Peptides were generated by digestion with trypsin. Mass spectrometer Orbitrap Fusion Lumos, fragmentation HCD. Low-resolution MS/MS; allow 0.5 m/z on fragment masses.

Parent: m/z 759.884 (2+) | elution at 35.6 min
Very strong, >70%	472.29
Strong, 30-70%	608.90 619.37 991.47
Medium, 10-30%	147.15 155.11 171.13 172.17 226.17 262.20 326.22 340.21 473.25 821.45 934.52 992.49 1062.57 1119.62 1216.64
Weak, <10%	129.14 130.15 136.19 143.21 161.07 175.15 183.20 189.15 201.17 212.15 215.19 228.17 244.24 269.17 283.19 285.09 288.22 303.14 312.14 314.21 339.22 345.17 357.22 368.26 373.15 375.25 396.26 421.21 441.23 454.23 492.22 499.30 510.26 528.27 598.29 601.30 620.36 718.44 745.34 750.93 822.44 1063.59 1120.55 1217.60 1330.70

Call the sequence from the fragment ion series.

The precursor at m/z 759.884, charge 2+, has a neutral mass of 1517.753 Da.

y ladder (C-terminus first), start = water + proton (19.018):
y1 147.15: +128.13 = K/Q
y2 262.20: +115.05 = D
y3 375.25: +113.05 = L/I
y4 472.29: +97.04 = P
y5 619.37: +147.08 = F
y6 718.44: +99.07 = V
y7 821.45: +103.01 = C
y8 934.52: +113.07 = L/I
y9 991.47: +56.95 = G
y10 1062.57: +71.10 = A
y11 1119.62: +57.05 = G
y12 1216.64: +97.02 = P
y ion 1330.70: +114.06 = perhaps N, or G + G
Taking the last y ion from MH+ leaves 188.06 = tentatively G + M, or S + T, order unknown

b ions in order from the N-terminus, measured from a proton (1.007):
b2 189.15: +188.14 = tentatively G + M, or S + T, order unknown
b ion 303.14: +113.99 = perhaps N, or G + G
b ion 528.27: +225.13 = tentatively K/Q + P, order unknown

That gives [gap 188.14][gap 113.99]PGAGLCVFPLD(K/Q); these steps do not settle the rest. L is written for L/I.

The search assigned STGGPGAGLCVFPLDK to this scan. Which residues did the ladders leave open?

188.14 = ST (calculated 188.080)
113.99 = GG (calculated 114.043)
Peptide mass: 1517.755 Da (calculated).

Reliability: 99%
Annotated peaks: {"y4": 472.29, "y9": 991.47, "y12^2": 608.90, "y5": 619.37, "y7": 821.45, "y2": 262.20, "y4 13C": 473.25, "y11": 1119.62, "y9 13C": 992.49, "y10": 1062.57, "y12": 1216.64, "y8": 934.52, "y1": 147.15, "b2-18": 171.13, "y5 13C": 620.36, "y1-18": 129.14, "b3-18": 228.17, "y11 13C": 1120.55, "b4-18": 285.09, "y6": 718.44, "b4": 303.14, "b7-18": 510.26, "a2": 161.07, "y10 13C": 1063.59, "b2": 189.15, "y7 13C": 822.44, "y5-18": 601.30, "prec-18^2": 750.93, "y2-18": 244.24, "y3": 375.25, "y4-18": 454.23, "y3-18": 357.22, "y12 13C": 1217.60, "b7": 528.27, "y14": 1330.70}